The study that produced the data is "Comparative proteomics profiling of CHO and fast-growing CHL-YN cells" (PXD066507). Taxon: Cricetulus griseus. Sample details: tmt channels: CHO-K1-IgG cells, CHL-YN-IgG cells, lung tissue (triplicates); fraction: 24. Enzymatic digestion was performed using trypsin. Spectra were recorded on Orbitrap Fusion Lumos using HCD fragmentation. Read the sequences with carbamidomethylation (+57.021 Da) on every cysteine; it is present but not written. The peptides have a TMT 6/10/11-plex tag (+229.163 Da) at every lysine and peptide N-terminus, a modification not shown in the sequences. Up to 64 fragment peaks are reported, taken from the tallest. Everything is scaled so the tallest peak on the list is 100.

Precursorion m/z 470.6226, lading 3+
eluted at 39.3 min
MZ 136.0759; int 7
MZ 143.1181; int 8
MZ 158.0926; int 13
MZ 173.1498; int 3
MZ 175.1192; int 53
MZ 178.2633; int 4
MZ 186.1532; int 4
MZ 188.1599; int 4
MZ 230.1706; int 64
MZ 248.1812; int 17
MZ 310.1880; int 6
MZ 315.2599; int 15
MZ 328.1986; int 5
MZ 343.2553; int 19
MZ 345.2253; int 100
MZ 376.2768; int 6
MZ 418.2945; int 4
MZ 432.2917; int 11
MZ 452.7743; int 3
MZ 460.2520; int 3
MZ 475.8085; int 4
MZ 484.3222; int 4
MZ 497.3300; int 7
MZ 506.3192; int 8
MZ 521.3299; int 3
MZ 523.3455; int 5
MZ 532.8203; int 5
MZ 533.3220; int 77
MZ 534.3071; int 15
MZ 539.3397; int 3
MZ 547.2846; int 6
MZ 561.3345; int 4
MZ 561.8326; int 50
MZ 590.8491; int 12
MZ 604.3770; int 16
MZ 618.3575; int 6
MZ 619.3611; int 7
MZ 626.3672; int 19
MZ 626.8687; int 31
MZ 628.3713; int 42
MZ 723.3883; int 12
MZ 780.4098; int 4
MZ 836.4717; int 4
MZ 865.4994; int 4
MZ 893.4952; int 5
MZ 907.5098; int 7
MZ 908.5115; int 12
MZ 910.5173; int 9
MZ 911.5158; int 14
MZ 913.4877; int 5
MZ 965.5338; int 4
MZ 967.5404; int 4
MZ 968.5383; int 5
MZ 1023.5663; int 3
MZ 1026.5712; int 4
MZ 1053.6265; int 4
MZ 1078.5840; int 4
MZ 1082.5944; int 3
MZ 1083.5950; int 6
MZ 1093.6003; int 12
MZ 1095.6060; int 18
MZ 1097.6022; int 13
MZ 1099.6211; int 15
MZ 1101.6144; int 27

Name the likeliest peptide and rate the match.
IYKSDGIR (confidence 0.99)

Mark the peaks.
136.0759 = Imm-Y, 158.0926 = y1-NH3, 175.1192 = y1, 230.1706 = cleaved tag, 315.2599 = a1, 328.1986 = y3-NH3, 343.2553 = b1, 345.2253 = y3, 432.2917 = b3^2, 452.7743 = y6^2, 460.2520 = y4, 475.8085 = b4^2, 506.3192 = b2, 521.3299 = internal YK, 533.3220 = b5^2, 534.3071 = y7^2, 547.2846 = y5, 561.8326 = b6^2, 723.3883 = internal YKSD

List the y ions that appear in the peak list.
y1, y3, y4, y5, y6 and y7.

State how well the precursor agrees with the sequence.
The m/z should be 470.6221 in theory, so the error is +1.1 ppm.

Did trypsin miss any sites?
Cleavage did not occur after K3; the total is 1.